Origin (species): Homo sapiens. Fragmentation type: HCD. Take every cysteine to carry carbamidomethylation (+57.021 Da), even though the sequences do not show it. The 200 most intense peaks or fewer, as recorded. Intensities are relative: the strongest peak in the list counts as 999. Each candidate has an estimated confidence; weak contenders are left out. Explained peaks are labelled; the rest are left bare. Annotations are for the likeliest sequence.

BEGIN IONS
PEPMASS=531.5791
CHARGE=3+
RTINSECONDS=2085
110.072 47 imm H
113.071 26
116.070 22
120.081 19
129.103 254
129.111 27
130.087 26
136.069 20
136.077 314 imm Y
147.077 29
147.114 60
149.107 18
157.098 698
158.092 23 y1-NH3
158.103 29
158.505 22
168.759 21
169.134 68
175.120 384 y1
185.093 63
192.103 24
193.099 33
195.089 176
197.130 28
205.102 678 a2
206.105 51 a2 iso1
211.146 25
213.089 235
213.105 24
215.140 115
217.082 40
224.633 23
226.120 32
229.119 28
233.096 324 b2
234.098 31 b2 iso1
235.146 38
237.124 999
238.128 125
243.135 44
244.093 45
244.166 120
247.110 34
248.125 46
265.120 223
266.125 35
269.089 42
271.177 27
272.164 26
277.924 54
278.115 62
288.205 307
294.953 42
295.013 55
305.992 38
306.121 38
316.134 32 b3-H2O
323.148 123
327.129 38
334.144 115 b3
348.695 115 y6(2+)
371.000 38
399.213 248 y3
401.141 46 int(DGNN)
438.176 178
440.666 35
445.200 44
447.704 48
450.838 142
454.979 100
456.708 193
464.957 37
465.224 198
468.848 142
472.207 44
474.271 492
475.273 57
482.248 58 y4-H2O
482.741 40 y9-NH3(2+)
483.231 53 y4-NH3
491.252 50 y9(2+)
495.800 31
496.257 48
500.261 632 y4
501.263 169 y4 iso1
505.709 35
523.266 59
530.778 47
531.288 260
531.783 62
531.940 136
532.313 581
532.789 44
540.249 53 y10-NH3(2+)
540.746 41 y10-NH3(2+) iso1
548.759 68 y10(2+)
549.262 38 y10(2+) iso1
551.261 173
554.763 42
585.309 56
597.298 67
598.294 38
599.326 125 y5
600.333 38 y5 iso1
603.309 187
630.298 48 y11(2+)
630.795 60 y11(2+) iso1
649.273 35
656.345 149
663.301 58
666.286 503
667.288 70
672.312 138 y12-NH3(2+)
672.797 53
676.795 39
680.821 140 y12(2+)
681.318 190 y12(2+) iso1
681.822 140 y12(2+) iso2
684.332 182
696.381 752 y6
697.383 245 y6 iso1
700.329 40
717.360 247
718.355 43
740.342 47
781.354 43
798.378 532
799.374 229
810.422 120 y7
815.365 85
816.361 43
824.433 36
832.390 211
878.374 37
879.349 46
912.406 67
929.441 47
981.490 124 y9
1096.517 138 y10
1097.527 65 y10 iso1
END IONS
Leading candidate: TMTYDGNNPVTSHR
P(correct): 99%
Molecular formula: C65H101N21O24S
Calculated monoisotopic mass: 1591.7049 Da
Intensity explained: 35%
Backbone bonds with an ion: 10 of 13
From protein: Solute carrier organic anion transporter family member 1B1 (SLCO1B1, Q9Y6L6)
Organism: Homo sapiens
Residues the ladder does not order: T1-M2, G6-N7, S12-H13